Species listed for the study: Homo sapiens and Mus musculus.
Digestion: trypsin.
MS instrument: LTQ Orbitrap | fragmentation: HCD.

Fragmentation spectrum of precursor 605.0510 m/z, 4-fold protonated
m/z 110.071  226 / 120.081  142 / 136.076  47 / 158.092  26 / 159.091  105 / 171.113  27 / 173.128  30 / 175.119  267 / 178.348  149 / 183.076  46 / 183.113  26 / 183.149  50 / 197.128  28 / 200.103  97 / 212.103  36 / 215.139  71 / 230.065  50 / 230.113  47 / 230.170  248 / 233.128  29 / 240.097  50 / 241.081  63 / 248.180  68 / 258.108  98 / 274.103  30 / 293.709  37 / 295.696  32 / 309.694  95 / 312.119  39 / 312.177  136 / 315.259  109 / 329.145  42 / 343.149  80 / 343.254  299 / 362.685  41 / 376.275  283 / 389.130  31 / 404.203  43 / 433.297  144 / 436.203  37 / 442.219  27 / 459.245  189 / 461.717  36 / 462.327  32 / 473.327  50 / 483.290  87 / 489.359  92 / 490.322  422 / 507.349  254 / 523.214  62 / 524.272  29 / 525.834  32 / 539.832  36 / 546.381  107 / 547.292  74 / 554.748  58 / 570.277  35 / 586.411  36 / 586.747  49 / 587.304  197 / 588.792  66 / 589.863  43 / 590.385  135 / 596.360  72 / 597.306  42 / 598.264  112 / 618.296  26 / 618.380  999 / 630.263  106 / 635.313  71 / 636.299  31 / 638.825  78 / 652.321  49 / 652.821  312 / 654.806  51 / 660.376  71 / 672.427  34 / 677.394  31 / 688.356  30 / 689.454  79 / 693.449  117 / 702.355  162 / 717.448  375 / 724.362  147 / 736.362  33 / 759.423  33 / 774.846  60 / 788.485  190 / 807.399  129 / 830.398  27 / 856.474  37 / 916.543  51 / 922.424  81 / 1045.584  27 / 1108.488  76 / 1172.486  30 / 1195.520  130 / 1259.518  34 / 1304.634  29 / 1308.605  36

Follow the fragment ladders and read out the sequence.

Charge 4+ and m/z 605.0510 put the neutral mass of the precursor at 2416.175 Da.

y series (read from the C-terminus; start 19.018, water plus a proton):
y1 175.119: +156.101 = R
y2 312.177: +137.058 = H
y3 459.245: +147.068 = F
y4 587.304: +128.059 = Q
y5 724.362: +137.058 = H
y? 1172.486: +448.124 = unidentified residues
y? 1259.518: +87.032 = S
From the end of the y ladder to the whole peptide (MH+): 1157.66 = unidentified residues

b ions in order from the N-terminus, measured from a proton (1.007):
b1 343.254: +342.247 = L/I with the terminal +229.16
b2 490.322: +147.068 = F
b3 618.380: +128.058 = Q
b4 717.448: +99.068 = V
b5 788.485: +71.037 = A
b6 916.543: +128.058 = Q
b7 1045.584: +129.041 = E

Given the precursor mass, the b ion at 1045.584 and the y ion at 1259.518 break bonds that are 113.09 apart: L/I

Combined: (+229.16)-LFQVAQELS{448.124}HQFHR. These steps give only the mass of each gap. I and L are not distinguished.

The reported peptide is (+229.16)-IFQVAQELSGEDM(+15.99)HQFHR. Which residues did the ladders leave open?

448.124 = GEDM(+15.99) (calculated 448.126)
Peptide mass: 2416.180 Da (calculated).

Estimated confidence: 99%
Fragment ions: y1+ 175.119 | y2+ 312.177 | y3+ 459.245 | y4+ 587.304 | y5+ 724.362 | y5++ 362.685 | y6++ 436.203 | y9+ 1172.486 | y9++ 586.747 | y10+ 1259.518 | y10++ 630.263 | b1+ 343.254 | b2+ 490.322 | b3+ 618.380 | b4+ 717.448 | b5+ 788.485 | b6+ 916.543 | b7+ 1045.584 | y1-NH3+ 158.092 | y3-NH3+ 442.219 | y4-NH3+ 570.277 | y6-CH4SO+ 807.399 | y6-CH4SO++ 404.203 | y7-CH4SO+ 922.424 | y9-CH4SO+ 1108.488 | y9-CH4SO++ 554.748 | y10-CH4SO+ 1195.520 | y10-CH4SO++ 598.264 | y11-CH4SO+ 1308.605 | a1+ 315.259 | a2+ 462.327 | a3+ 590.385 | a4+ 689.454 | internal VA 171.113 | internal AQ 200.103 | internal QE-CO 230.113 | internal QE-H2O 240.097 | internal QE 258.108 | internal SGE 274.103 | internal AQE 329.145 | internal SGED 389.130 | immonium H 110.071 | immonium F 120.081 | tag ion 230.170